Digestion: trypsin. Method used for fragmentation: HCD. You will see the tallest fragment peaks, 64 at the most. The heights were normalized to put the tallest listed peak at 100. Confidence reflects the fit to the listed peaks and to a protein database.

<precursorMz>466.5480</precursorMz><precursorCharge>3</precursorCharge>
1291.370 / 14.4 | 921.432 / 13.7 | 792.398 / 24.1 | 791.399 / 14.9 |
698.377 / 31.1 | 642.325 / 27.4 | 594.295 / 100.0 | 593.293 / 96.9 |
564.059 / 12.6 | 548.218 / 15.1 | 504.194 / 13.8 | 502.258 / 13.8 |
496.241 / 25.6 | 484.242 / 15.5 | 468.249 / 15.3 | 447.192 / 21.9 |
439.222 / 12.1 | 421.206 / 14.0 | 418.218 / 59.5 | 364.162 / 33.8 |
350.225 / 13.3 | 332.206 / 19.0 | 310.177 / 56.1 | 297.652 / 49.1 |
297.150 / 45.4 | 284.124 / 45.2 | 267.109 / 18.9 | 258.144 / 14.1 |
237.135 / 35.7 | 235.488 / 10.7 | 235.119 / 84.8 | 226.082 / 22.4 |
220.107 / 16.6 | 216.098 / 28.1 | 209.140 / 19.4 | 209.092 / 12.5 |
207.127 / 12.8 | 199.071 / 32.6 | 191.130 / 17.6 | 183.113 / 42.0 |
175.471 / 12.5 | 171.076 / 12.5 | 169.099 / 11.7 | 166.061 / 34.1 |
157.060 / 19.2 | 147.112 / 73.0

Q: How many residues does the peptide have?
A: 12 residues in total.

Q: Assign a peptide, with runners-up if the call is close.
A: NEPHEPTPGEYK (confident)

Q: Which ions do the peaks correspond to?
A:
ion	m/z
y5	593.293
y1	147.112
y2	310.177
y5^2	297.150
int(PGE)	284.124
int(EPH)	364.162
a2	216.098
y4	496.241
b2-H2O	226.082
y7	791.399
y3-H2O	421.206
y3	439.222